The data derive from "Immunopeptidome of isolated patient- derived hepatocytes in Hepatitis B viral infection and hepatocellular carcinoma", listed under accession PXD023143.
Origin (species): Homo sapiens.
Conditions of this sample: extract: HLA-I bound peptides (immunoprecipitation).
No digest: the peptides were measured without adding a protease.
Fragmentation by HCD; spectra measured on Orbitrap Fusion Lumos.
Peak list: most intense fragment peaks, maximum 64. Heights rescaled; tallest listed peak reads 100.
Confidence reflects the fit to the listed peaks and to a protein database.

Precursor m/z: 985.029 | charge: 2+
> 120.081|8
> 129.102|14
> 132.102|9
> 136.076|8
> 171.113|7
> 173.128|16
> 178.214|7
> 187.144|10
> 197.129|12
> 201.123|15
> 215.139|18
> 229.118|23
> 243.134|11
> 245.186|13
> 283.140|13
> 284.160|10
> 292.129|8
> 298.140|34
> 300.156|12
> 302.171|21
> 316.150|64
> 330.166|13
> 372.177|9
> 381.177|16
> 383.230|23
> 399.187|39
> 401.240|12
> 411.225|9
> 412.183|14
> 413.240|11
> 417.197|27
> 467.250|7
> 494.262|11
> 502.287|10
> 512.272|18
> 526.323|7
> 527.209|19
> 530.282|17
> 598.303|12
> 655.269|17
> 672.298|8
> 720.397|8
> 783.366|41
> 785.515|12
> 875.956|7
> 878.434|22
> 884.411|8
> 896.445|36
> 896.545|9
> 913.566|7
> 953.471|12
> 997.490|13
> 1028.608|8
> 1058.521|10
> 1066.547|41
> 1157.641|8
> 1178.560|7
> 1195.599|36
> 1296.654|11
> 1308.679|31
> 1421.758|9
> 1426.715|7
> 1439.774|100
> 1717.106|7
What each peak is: 132.102 [y1], 245.186 [y2], 785.515 [y7], 913.566 [y8], 1157.641 [y10], 1439.774 [y13], 720.397 [y13(2+)], 229.118 [b2], 316.150 [b3], 530.282 [b5], 526.323 [y5-H2O], 896.545 [y8-NH3], 1421.758 [y13-H2O], 298.140 [b3-H2O], 411.225 [b4-H2O], 512.272 [b5-H2O], 201.123 [a2], 502.287 [a5], 283.140 [internal PAN], 284.160 [internal SLT-H2O], 300.156 [internal GIE], 302.171 [internal SLT], 383.230 [internal LTPA], 412.183 [internal PANE], 413.240 [internal IGIE], 417.197 [internal DSLT], 527.209 [internal PANED], 655.269 [internal PANEDQ]
Proposed peptide: LDSLTPANEDQKIGIEII
Certainty: 0.98
Mods: none
Molecular formula: C86H145N21O31
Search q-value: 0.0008
Source protein: 60 kDa heat shock protein, mitochondrial (HSPD1, P10809)
Location: 451-468
Observed mass: 1968.043 Da